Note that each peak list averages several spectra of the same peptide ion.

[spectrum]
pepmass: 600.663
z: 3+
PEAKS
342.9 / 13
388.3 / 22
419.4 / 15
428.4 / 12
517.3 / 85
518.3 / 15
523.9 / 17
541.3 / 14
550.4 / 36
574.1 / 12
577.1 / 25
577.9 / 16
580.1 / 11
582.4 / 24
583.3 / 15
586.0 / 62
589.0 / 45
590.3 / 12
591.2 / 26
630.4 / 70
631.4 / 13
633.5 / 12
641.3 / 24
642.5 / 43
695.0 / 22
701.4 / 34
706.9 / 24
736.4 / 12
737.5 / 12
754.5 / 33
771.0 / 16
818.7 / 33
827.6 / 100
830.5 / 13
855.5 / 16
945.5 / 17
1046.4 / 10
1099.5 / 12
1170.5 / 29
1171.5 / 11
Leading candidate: QLGLTQITDEAIEQLK
Confidence: 99%
Elemental formula: C78H134N20O28 | Bond coverage: 10 of 15 | Taxon: Schizosaccharomyces pombe | Residues whose order the peaks leave open: Q1-L4, T5-Q6, Q14-L15
Ions assigned:
388.3 y3
419.4 b8-H2O++
428.4 b8++
517.3 y4
518.3 y4 13C
523.9 y9++
541.3 b10-H2O++
550.4 b10++
586.0 b11++
630.4 y5
631.4 y5 13C
633.5 b12-H2O++
641.3 b6
642.5 b12++
695.0 y12++
701.4 y6
706.9 b13++
736.4 b7-H2O
737.5 b7-NH3
754.5 b7
771.0 b14++ or y14-H2O++
818.7 b15-H2O++
827.6 b15++
830.5 y7
855.5 b8
945.5 y8
1046.4 y9
1099.5 b10
1170.5 b11
1171.5 b11 13C

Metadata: Taxonomy: Schizosaccharomyces pombe. Fragmentation used: CID. Expect fragment mass errors of up to 0.5 m/z.